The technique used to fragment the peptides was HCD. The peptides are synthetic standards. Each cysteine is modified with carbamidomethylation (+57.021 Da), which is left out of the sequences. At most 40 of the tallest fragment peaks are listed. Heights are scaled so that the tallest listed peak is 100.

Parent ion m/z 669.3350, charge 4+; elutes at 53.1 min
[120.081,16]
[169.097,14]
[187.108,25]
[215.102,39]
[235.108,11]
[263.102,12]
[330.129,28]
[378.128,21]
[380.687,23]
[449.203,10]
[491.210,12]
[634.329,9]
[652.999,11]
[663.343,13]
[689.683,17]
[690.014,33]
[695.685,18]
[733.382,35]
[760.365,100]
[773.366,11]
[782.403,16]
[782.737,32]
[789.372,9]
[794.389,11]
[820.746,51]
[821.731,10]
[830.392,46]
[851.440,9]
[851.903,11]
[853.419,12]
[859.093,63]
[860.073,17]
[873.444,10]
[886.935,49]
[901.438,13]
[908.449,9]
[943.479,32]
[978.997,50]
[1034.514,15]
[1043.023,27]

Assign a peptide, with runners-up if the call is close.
{"VDDFLQALINYDKEHIPENCLK": 0.99}

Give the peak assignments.
760.365 -> y6+, 380.687 -> y6++, 873.444 -> y7+, 634.329 -> y10++, 773.366 -> y12++, 830.392 -> y13++, 886.935 -> y14++, 943.479 -> y15++, 978.997 -> y16++, 652.999 -> y16+++, 1043.023 -> y17++, 695.685 -> y17+++, 733.382 -> y18+++, 782.403 -> y19+++, 820.746 -> y20+++, 859.093 -> y21+++, 215.102 -> b2+, 330.129 -> b3+, 789.372 -> b7+, 901.438 -> b15++, 1034.514 -> y17-NH3++, 187.108 -> a2+, 235.108 -> DF-CO internal, 263.102 -> DF internal, 378.128 -> DDF internal, 491.210 -> DDFL internal, 120.081 -> imm(F), 782.737 -> y19+++ 13C

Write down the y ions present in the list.
y6, y7, y10, y12, y13, y14, y15, y16, y17, y18, y19, y20 and y21.